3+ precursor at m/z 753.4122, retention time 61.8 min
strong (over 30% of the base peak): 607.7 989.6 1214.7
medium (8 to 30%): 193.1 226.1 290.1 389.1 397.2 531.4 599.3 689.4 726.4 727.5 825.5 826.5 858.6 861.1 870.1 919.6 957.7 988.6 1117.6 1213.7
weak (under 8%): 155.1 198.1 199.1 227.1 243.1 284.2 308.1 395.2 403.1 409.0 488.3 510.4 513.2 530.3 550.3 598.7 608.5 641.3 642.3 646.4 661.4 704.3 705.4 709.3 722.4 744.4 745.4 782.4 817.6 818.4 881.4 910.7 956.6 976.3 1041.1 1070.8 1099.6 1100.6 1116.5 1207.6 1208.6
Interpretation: GYSLVSGGTDNHLVLVDLR[+10.0083]PK[+8.0142] 99%
Mods: a heavy SILAC label on R19 and a heavy SILAC label on K21
Calculated monoisotopic mass: 2257.2185 Da
Mass error: -1.7 ppm
Share of listed intensity explained: 41%
Bond coverage: 10 of 20
Precursor neutral mass: 2257.215 Da
Peak labels: y1 (155.1), a2 (193.1), b3-H2O (290.1), b3 (308.1), y4 (531.4), y17-H2O+++ or b6 (607.7), y11++ (661.4), y15++ (826.5), y7 (858.6), y16-H2O++ (861.1), y16++ (870.1), y17++ (919.6), y8 (957.7), y18++ (976.3), y9 (1070.8)

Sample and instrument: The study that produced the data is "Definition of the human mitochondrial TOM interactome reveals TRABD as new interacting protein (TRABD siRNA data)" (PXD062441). Sample from Homo sapiens. Conditions of this sample: strain: HEK293 Flp-In T-REx; material: whole cell lysate; medium: SILAC DMEM high glucose with 10% dialyzed FBS; time: 72 h after siRNA transfection; silac mix: TRABD siRNA versus non-targeting siRNA. Digestion enzyme: trypsin. Setup: Orbitrap Ascend, HCD. Low-resolution MS/MS; allow 0.5 m/z on fragment masses.